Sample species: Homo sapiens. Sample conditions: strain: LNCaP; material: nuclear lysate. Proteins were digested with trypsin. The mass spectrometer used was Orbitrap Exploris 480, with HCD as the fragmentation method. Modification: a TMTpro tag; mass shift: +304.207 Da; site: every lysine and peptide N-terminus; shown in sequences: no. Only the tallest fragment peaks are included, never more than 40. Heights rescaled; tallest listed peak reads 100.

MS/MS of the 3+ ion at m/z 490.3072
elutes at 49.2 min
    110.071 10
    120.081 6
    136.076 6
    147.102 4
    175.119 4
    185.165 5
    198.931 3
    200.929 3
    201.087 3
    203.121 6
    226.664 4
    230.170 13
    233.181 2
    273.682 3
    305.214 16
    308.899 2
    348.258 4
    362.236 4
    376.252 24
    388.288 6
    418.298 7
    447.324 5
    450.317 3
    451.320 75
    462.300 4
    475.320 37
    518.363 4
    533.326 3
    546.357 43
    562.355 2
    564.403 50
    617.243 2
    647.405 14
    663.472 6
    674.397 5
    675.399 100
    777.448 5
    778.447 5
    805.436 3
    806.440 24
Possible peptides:
  AVAEMVLK: 99%
Theoretical neutral mass: 1467.8980 Da
Precursor error: +1.2 ppm
Share of listed intensity explained: 78%
Bonds covered: 7 of 7
Protein match: FAD-dependent oxidoreductase domain-containing protein 1 (FOXRED1, Q96CU9)
Position in protein: 451-458
Neutral mass: 1467.900 Da
Order taken from the database: none
Marked peaks:
* 451.320 = y1
* 564.403 = y2
* 663.472 = y3
* 376.252 = b1
* 475.320 = b2
* 546.357 = b3
* 675.399 = b4
* 806.440 = b5
* 348.258 = a1
* 447.324 = a2
* 518.363 = a3
* 647.405 = a4
* 778.447 = a5
* 201.087 = int(AE)
* 305.214 = intact tag